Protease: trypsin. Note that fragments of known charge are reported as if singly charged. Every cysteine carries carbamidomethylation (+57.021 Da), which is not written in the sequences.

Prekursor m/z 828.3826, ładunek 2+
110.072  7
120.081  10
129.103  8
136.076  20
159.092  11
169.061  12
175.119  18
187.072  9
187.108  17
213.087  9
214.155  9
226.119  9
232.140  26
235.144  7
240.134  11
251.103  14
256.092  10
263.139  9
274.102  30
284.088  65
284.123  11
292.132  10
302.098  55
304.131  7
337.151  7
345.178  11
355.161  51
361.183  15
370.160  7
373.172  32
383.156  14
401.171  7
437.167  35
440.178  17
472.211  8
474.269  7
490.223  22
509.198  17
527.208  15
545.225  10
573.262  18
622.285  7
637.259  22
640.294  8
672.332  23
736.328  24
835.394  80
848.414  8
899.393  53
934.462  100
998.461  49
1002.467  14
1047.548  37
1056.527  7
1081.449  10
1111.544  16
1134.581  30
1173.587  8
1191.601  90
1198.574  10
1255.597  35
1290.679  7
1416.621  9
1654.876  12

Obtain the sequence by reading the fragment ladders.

For the precursor at m/z 828.3826 in charge state 2+, the neutral mass is 1654.751 Da.

From a start of water plus a proton (19.018), the y ions read from the C-terminal end:
y1 175.119: +156.101 = R
y2 232.140: +57.021 = G
y3 361.183: +129.043 = E
y4 490.223: +129.040 = E
y5 637.259: +147.036 = M(+15.99)
y6 736.328: +99.069 = V
y7 899.393: +163.065 = Y
y8 998.461: +99.068 = V
y9 1111.544: +113.083 = L/I
y10 1198.574: +87.030 = S
y11 1255.597: +57.023 = G
Gap from the last y ion to MH+: 400.16 = a stretch that the mass alone does not identify

The b series goes from the N-terminus, and its starting value is a proton (1.007):
b? 187.072: +186.065 = a gap that could be W, or A + D, or E + G
b? 302.098: +115.026 = D
b? 401.171: +99.073 = V
b? 545.225: +144.054 = a gap that could be G + S

Reading, N- to C-terminus: [186.065]DVGSLVYVM(ox)EEGR (unresolved stretches are given as masses). I and L are not distinguished.

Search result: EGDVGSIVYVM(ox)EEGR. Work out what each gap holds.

EG accounts for the 186.065 gap (calc. 186.064).
Its calculated mass is 1654.751 Da, and the precursor gives 1654.751.

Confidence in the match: 99%
Identified fragments: 136.076 = Y immonium, 169.061 = b2-H2O, 175.119 = y1, 187.072 = b2, 232.140 = y2, 235.144 = int(VY-CO), 263.139 = int(VY), 274.102 = a3, 284.088 = b3-H2O, 302.098 = b3, 361.183 = y3, 373.172 = a4, 383.156 = b4-H2O, 401.171 = b4, 440.178 = b5-H2O, 472.211 = y4-H2O, 490.223 = y4, 527.208 = b6-H2O, 545.225 = b6, 573.262 = y5-CH4SO, 637.259 = y5, 640.294 = b7-H2O, 672.332 = y6-CH4SO, 736.328 = y6, 835.394 = y7-CH4SO, 899.393 = y7, 934.462 = y8-CH4SO, 998.461 = y8, 1047.548 = y9-CH4SO, 1111.544 = y9, 1134.581 = y10-CH4SO, 1191.601 = y11-CH4SO, 1198.574 = y10, 1255.597 = y11